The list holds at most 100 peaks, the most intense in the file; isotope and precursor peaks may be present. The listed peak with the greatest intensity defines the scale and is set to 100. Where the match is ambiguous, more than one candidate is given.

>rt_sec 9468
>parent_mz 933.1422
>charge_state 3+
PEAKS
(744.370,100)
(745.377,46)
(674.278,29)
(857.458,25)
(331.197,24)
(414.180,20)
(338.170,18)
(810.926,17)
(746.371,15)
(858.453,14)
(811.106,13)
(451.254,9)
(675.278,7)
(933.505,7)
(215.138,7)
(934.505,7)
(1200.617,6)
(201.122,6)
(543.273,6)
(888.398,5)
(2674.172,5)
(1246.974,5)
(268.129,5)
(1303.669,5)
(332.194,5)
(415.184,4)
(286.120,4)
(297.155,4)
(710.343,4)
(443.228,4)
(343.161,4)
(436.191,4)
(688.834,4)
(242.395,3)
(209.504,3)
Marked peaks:
744.370	y(6)
745.377	y(6) iso1
Peptide: WLEDLM[+15.9949]ELSPTRPLWVAPTFSHR
Certainty: 55%
Runners-up: TLPSTWSDPSVNISLDNLLPGMQPSK 15%

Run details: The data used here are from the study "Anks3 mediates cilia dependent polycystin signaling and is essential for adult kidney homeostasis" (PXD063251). The sample was prepared from Mus musculus. Sample details: strain: Pkd1 flox/flox; Pax8rtTA; TetOCre; material: primary kidney cell culture; extract: anti-Anks3 immunoprecipitate, 75 kDa gel band. Digestion enzyme: trypsin. Recorded on Q Exactive Plus.